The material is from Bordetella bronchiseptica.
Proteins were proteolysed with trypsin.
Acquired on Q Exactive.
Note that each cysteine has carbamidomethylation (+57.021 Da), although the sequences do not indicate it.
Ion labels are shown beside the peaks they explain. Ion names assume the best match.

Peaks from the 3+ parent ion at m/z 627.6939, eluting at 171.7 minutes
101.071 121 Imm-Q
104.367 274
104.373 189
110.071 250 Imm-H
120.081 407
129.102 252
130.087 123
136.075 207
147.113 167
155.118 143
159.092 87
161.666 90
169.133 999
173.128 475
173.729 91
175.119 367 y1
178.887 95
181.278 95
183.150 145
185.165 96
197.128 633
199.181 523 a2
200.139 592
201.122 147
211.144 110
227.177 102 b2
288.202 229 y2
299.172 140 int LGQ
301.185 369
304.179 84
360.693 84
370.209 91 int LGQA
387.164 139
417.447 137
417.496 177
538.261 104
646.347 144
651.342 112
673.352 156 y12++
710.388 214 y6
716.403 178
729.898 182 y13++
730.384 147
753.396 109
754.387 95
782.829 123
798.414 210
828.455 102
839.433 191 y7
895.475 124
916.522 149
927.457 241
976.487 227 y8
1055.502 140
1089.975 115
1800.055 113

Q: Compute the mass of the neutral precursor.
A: It is 1880.060 Da, since (m/z − 1.00728) × 3 gives that value.

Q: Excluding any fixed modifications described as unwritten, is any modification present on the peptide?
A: Nope.

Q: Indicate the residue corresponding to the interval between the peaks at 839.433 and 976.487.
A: The two peaks differ by 137.054; this matches histidine (H), residue mass 137.059.

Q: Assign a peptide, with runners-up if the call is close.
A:
1. LLPVLGQALHEHGVELR - 99%

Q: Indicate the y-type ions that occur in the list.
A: y1, y2, y6, y7, y8, y12 and y13.

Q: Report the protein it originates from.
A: Gamma-glutamyl phosphate reductase (proA, Q7WH30), residues 275 to 291.